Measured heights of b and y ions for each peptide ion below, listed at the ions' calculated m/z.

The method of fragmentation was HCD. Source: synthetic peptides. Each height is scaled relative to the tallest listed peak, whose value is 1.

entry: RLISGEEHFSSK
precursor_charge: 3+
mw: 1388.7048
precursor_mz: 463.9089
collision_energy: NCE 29
mz: [147.11, 234.14, 270.19, 303.16, 321.18, 367.68, 383.28, 393.21, 432.20, 460.71, 461.74, 468.25, 470.31, 504.23, 527.33, 535.27, 560.77, 578.79, 605.30, 622.31, 656.37, 734.35, 785.42, 863.39, 920.41, 922.47, 1007.44]
intensity: [0.276, 0.184, 0.121, 0.432, 0.273, 0.241, 0.237, 0.024, 0.024, 0.060, 1.000, 0.699, 0.122, 0.071, 0.372, 0.370, 0.057, 0.495, 0.397, 0.312, 0.825, 0.163, 0.979, 0.041, 0.079, 0.142, 0.086]
label: ["y1", "y2", "b2", "y5^2+", "y3", "y6^2+", "b3", "b7^2+", "y7^2+", "y8^2+", "b8^2+", "y4", "b4", "y9^2+", "b5", "b9^2+", "y10^2+", "b10^2+", "y5", "b11^2+", "b6", "y6", "b7", "y7", "y8", "b8", "y9"]

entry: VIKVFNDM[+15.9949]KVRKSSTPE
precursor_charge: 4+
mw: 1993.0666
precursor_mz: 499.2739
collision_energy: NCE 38
mz: [148.06, 213.16, 245.11, 341.25, 346.16, 440.32, 516.30, 521.30, 546.30, 589.81, 594.65, 647.33, 704.35, 777.88, 804.42, 816.46, 827.42, 891.46, 903.49, 1031.58, 1293.65]
intensity: [0.075, 0.101, 1.000, 0.071, 0.027, 0.053, 0.028, 0.011, 0.014, 0.029, 0.016, 0.054, 0.047, 0.090, 0.019, 0.015, 0.051, 0.023, 0.012, 0.014, 0.010]
label: ["y1", "b2", "y2", "b3", "y3", "b4", "y9^2+", "b13^3+", "b9^2+", "y10^2+", "y15^3+", "y11^2+", "y12^2+", "y13^2+", "y7", "b7", "y14^2+", "y15^2+", "y8", "y9", "y11"]

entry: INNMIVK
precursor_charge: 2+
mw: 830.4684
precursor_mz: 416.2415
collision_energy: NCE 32
mz: [147.11, 228.13, 246.18, 342.18, 359.27, 473.22, 490.31, 604.35, 718.39]
intensity: [0.584, 0.277, 0.469, 0.112, 0.265, 0.405, 0.161, 0.369, 1.000]
label: ["y1", "b2", "y2", "b3", "y3", "b4", "y4", "y5", "y6"]

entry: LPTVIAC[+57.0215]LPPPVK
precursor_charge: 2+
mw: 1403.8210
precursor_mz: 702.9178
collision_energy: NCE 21
mz: [147.11, 211.14, 312.19, 343.23, 411.26, 440.29, 497.79, 524.34, 537.34, 595.38, 597.85, 646.38, 650.42, 755.41, 810.45, 868.50, 881.49, 965.55, 994.58, 1093.64, 1194.69, 1258.72]
intensity: [0.135, 0.184, 0.213, 0.092, 0.531, 0.207, 0.035, 0.508, 0.997, 0.262, 0.134, 0.814, 0.160, 0.184, 0.555, 0.531, 1.000, 0.113, 0.951, 0.217, 0.332, 0.113]
label: ["y1", "b2", "b3", "y3", "b4", "y4", "y9^2+", "b5", "y5", "b6", "y11^2+", "y12^2+", "y6", "b7", "y7", "b8", "y8", "b9", "y9", "y10", "y11", "b12"]

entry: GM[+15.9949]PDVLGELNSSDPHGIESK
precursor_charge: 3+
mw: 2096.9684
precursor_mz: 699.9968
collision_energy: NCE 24
mz: [147.11, 205.06, 234.14, 363.19, 384.21, 417.14, 441.72, 476.27, 516.21, 528.75, 533.29, 585.77, 629.30, 642.31, 706.84, 735.35, 767.40, 791.89, 841.42, 882.43, 898.94, 947.46, 969.46, 1056.50, 1129.52, 1170.54, 1283.62, 1469.69]
intensity: [0.037, 0.291, 0.056, 0.051, 0.142, 0.010, 0.010, 0.007, 0.057, 0.012, 0.039, 0.024, 0.059, 0.052, 0.020, 0.231, 0.199, 0.197, 0.079, 0.023, 0.045, 1.000, 0.030, 0.027, 0.012, 0.036, 0.015, 0.021]
label: ["y1", "b2", "y2", "y3", "y7^2+", "b4", "y8^2+", "y4", "b5", "y10^2+", "y5", "y11^2+", "b6", "y12^2+", "y13^2+", "y14^2+", "y7", "y15^2+", "y16^2+", "y8", "y17^2+", "y18^2+", "y9", "y10", "b11", "y11", "y12", "y14"]

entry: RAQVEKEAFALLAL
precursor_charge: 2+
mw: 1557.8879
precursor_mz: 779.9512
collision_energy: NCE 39
mz: [132.10, 203.14, 228.15, 316.22, 356.20, 421.23, 455.27, 456.75, 530.28, 565.80, 584.32, 602.35, 622.34, 712.41, 841.45, 912.49, 1059.56, 1130.60, 1243.68, 1356.76]
intensity: [0.128, 0.180, 0.068, 0.022, 0.224, 0.264, 0.639, 0.535, 0.112, 0.147, 1.000, 0.085, 0.079, 0.375, 0.368, 0.350, 0.083, 0.142, 0.075, 0.009]
label: ["y1", "y2", "b2", "y3", "b3", "b7^2+", "b4", "b8^2+", "b9^2+", "b10^2+", "b5", "y11^2+", "b11^2+", "b6", "b7", "b8", "b9", "b10", "b11", "b12"]

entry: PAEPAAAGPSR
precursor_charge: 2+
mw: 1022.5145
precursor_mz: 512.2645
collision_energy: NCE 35
mz: [169.10, 175.12, 298.14, 359.20, 363.70, 416.23, 466.23, 487.26, 558.30, 608.30, 629.34, 726.39, 855.43, 926.47]
intensity: [0.522, 0.081, 0.456, 0.037, 0.129, 0.149, 0.032, 0.131, 0.105, 0.040, 0.135, 1.000, 0.211, 0.190]
label: ["b2", "y1", "b3", "y3", "y8^2+", "y4", "b5", "y5", "y6", "b7", "y7", "y8", "y9", "y10"]